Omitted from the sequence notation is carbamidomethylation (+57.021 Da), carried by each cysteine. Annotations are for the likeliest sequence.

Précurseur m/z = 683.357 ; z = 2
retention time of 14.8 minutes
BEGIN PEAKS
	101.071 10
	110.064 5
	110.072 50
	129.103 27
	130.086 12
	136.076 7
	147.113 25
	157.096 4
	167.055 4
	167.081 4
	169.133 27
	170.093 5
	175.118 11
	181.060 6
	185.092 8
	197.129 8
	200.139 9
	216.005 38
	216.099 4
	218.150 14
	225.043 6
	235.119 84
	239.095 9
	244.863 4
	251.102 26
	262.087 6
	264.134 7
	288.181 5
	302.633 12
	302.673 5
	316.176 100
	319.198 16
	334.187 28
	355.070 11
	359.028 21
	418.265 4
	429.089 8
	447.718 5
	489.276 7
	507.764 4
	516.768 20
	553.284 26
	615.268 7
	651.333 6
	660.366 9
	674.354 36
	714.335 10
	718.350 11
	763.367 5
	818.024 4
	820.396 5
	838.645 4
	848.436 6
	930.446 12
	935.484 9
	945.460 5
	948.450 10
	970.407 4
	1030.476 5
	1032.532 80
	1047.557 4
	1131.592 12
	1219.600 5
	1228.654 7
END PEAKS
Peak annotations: 147.113: y1, 218.150: y2, 319.198: y3, 418.265: y4, 660.366: y7, 848.436: y9, 935.484: y10, 1032.532: y11, 516.768: y11²⁺, 1131.592: y12, 1228.654: y13, 235.119: b2, 334.187: b3, 763.367: b8, 820.396: b9, 948.450: b10, 1219.600: b13, 129.103: y1-H2O, 130.086: y1-NH3, 200.139: y2-H2O, 507.764: y11-H2O²⁺, 316.176: b3-H2O, 930.446: b10-H2O, 674.354: precursor-H2O²⁺, 157.096: internal-PS-CO, 167.081: internal-PS-H2O, 169.133: internal-PV-CO, 185.092: internal-PS, 197.129: internal-PV, 216.099: internal-TGG, 101.071: immonium Q, 110.072: immonium H
Matches:
#1 HPVPSSTGGQVTAK (prob. 99%)
Modifications: none; Chemical formula: C58H96N18O20; Calculated monoisotopic mass: 1364.7048 Da; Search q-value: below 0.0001; Taxon: Echinococcus multilocularis; Neutral mass: 1364.699 Da; Order not fixed by the main ion series: S6-T7

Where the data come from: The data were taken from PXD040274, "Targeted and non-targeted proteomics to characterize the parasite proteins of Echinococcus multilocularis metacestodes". The sample material stems from Echinococcus multilocularis. Sample details: material: metacestode vesicle tissue; method: nanoLC C18, Q Exactive, data-dependent label-free. The peptides come from proteins digested with trypsin. MS/MS fragmentation: HCD.